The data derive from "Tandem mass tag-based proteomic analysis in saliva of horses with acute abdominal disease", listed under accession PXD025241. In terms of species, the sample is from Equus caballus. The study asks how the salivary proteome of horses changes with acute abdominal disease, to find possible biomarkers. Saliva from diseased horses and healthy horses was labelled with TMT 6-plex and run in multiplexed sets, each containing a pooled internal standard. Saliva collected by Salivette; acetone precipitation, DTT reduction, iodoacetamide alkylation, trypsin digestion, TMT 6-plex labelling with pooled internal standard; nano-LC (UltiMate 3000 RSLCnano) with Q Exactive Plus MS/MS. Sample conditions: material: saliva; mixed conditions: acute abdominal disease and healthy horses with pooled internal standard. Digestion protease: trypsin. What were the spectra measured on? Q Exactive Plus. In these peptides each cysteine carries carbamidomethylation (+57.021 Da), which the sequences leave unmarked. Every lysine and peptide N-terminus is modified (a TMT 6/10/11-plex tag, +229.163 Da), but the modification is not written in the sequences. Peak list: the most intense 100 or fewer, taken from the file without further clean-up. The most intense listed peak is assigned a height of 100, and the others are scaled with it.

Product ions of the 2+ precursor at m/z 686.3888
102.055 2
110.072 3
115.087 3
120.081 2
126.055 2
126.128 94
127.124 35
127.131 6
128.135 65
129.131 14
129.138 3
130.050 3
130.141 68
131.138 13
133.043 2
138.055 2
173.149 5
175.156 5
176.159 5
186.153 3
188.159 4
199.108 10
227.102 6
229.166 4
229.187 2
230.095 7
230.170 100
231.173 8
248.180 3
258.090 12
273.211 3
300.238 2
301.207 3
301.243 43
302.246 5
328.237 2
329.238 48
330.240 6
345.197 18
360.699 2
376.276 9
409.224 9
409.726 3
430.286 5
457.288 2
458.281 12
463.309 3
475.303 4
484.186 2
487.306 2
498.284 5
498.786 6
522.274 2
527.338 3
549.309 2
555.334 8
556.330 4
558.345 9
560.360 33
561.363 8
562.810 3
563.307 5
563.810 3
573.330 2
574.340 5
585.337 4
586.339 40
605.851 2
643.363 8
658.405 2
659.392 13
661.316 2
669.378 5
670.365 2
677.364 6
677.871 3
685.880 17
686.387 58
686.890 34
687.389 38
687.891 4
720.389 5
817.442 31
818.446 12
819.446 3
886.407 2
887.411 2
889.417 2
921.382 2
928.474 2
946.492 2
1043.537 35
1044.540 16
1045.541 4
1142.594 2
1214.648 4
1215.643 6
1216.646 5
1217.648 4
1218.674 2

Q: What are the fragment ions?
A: 102.06 (imm E), 126.13 (tag reporter), 127.12 (tag reporter), 127.13 (tag reporter), 128.14 (tag reporter), 129.13 (tag reporter), 129.14 (tag reporter), 130.14 (tag reporter), 131.14 (tag reporter), 133.04 (imm C(cam)), 230.17 (tag ion), 231.17 (tag ion iso1), 301.24 (a1), 302.25 (a1 iso1), 329.24 (b1), 330.24 (b1 iso1), 360.70 (y4²⁺), 376.28 (y1), 409.22 (y5²⁺), 409.73 (y5²⁺ iso1), 463.31 (y2), 484.19 (internal PEPC), 522.27 (y7²⁺), 527.34 (a3), 555.33 (b3), 560.36 (y3), 561.36 (y3 iso1), 686.39 (precursor²⁺), 686.89 (precursor²⁺ iso1), 687.39 (precursor²⁺ iso2), 687.89 (precursor²⁺ iso3), 720.39 (y4), 817.44 (y5), 818.45 (y5 iso1), 819.45 (y5 iso2), 928.47 (y6-H2O), 946.49 (y6), 1043.54 (y7), 1044.54 (y7 iso1), 1045.54 (y7 iso2)

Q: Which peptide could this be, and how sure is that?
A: VPEPCPSK (0.99)

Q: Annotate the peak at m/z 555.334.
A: You are looking at b3 at m/z 555.334, which corresponds to the first 3 residues (VPE), charge 1+.

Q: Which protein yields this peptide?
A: Uncharacterized protein (F7DIE1), residues 56 to 63.

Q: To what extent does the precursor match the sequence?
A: The error is -0.2 ppm, given a calculated m/z of 686.3890.

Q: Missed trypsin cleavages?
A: No site was missed.